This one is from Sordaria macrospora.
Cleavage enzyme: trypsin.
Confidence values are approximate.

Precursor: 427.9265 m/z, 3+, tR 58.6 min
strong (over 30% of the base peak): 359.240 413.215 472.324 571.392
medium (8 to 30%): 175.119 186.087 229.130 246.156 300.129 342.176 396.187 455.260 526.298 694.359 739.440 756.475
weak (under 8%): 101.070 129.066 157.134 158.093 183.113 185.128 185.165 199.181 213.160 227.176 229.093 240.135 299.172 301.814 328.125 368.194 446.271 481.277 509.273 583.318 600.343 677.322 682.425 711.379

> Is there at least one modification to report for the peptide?
No reportable modification.

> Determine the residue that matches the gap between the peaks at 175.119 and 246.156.
The distance between the peaks is 71.037, which fits the residue mass of alanine (A), 71.037.

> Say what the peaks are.
imm. Q 101.070
AL-CO internal 157.134
y1-NH3 158.093
y1 175.119
AL internal 185.128
VL-CO internal 185.165
NA internal 186.087
LL-CO internal 199.181
VL internal 213.160
LL internal 227.176
NN internal 229.093
y2-NH3 229.130
y2 246.156
NAL internal 299.172
NNA internal 300.129
b3 342.176
y3 359.240
b4-NH3 396.187
b4 413.215
y4 472.324
b5-NH3 509.273
b5 526.298
y5 571.392
b6 583.318
y6-NH3 682.425
b7 711.379
y7-NH3 739.440
y7 756.475

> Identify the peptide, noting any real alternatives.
{"INNALGQVLLAR": "99%"}